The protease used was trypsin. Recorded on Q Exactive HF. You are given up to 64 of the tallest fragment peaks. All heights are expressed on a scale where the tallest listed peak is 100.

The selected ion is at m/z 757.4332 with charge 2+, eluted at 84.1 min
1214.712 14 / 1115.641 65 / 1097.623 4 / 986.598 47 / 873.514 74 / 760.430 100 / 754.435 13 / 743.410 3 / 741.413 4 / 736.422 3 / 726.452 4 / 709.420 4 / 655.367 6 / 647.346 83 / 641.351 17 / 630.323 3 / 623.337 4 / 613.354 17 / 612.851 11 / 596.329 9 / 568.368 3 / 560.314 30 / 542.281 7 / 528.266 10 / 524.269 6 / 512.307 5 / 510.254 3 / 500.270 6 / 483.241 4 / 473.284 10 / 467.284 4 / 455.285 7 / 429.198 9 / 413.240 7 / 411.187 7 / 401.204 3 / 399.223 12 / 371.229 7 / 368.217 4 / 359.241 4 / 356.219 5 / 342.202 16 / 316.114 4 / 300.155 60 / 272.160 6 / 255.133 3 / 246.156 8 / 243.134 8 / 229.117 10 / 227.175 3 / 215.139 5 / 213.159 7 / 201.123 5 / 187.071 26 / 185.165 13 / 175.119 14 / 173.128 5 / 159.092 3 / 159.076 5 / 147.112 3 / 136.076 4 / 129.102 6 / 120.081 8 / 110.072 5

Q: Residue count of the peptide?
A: Number of residues: 14.

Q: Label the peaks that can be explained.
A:
175.119 → y1 +R
246.156 → y2 +A
359.241 → y3 +I
473.284 → y4 +N
560.314 → y5 +S
647.346 → y6 +S
760.430 → y7 +I
873.514 → y8 +L
986.598 → y9 +L
1115.641 → y10 +E
1214.712 → y11 +V
187.071 → b2 +GE
300.155 → b3 +L
399.223 → b4 +V
528.266 → b5 +E
641.351 → b6 +L
754.435 → b7 +L
630.323 → y6-NH3
743.410 → y7-NH3
1097.623 → y10-H2O
510.254 → b5-H2O
623.337 → b6-H2O
736.422 → b7-H2O
159.076 → a2
272.160 → a3
371.229 → a4
500.270 → a5
613.354 → a6
173.128 → internal IS-CO
185.165 → internal LV-CO
201.123 → internal IS
213.159 → internal LV
215.139 → internal EL-CO
227.175 → internal LL
229.117 → internal VE
243.134 → internal EL
342.202 → internal ELV
356.219 → internal ELL
455.285 → internal LVEL

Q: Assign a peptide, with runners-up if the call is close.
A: {"GELVELLISSNIAR": "99%"}